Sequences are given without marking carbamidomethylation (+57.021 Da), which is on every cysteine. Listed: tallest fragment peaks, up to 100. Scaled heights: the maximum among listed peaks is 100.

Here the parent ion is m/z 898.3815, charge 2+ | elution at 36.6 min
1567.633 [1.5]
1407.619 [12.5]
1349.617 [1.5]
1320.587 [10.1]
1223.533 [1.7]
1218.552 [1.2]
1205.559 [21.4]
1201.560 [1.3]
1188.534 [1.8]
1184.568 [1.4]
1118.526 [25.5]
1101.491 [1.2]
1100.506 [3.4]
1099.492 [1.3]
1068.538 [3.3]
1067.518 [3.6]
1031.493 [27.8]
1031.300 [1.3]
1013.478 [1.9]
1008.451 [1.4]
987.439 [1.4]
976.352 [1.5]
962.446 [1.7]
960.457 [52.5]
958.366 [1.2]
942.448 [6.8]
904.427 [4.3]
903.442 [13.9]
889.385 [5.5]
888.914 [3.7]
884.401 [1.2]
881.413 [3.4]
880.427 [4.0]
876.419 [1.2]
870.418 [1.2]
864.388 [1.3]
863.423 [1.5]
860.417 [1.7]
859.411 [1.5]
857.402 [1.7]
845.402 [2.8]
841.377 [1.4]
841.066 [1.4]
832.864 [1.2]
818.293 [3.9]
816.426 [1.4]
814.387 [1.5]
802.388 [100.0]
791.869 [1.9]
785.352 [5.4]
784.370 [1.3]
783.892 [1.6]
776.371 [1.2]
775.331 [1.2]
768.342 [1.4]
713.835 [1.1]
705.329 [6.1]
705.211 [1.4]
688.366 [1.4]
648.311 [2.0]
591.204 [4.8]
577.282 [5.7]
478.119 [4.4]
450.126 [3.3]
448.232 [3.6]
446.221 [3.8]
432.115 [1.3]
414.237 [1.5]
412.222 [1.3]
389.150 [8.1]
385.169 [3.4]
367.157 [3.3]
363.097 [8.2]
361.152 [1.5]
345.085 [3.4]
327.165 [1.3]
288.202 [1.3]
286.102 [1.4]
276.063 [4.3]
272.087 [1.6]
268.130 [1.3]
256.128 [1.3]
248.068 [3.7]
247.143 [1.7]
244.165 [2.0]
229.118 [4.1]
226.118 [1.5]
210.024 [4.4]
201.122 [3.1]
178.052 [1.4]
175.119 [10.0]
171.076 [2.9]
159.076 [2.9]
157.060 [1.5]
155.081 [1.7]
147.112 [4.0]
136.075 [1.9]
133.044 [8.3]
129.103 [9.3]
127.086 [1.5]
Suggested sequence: LDCSN[Deamidated]SSAGTPGAECLR
Estimated confidence: very strong, 99%
Modified residues: deamidation on N5 | Matched intensity: 76% | Bonds covered: 15 of 16 | Protein: Mucin-5B (MUC5B, Q9HC84) | Location: 801-817 | Organism: Homo sapiens | Measured neutral mass: 1794.748 Da
Annotated peaks: [(127.086, "int(PG-CO)"), (133.044, "C(cam) immonium"), (155.081, "int(PG)"), (159.076, "int(SA)"), (175.119, "y1"), (201.122, "a2"), (226.118, "int(PGA)"), (229.118, "b2"), (248.068, "int(CS)"), (256.128, "int(GTP)"), (276.063, "int(DC)"), (288.202, "y2"), (327.165, "int(AGTP)"), (345.085, "int(DCS-H2O)"), (361.152, "a3"), (363.097, "int(DCS)"), (389.150, "b3"), (448.232, "y3"), (450.126, "int(CSN[Deamidated]S)"), (577.282, "y4"), (591.204, "b5"), (648.311, "y5"), (705.329, "y6"), (775.331, "y15-H2O(2+)"), (784.370, "y7-H2O"), (785.352, "y7-NH3"), (802.388, "y7"), (818.293, "b8-H2O"), (889.385, "precursor-H2O(2+)"), (903.442, "y8"), (942.448, "y9-H2O"), (960.457, "y9"), (976.352, "b10-H2O"), (1013.478, "y10-H2O"), (1031.493, "y10"), (1100.506, "y11-H2O"), (1101.491, "y11-NH3"), (1118.526, "y11"), (1188.534, "y12-NH3"), (1205.559, "y12"), (1320.587, "y13"), (1407.619, "y14"), (1567.633, "y15")]

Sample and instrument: Taxon: Homo sapiens. The sample: material: lung tissue; clinical group: lung adenocarcinoma tumor; method: nanoLC-MS/MS, Q Exactive Plus, data-dependent, label-free. The spectra were recorded with HCD fragmentation.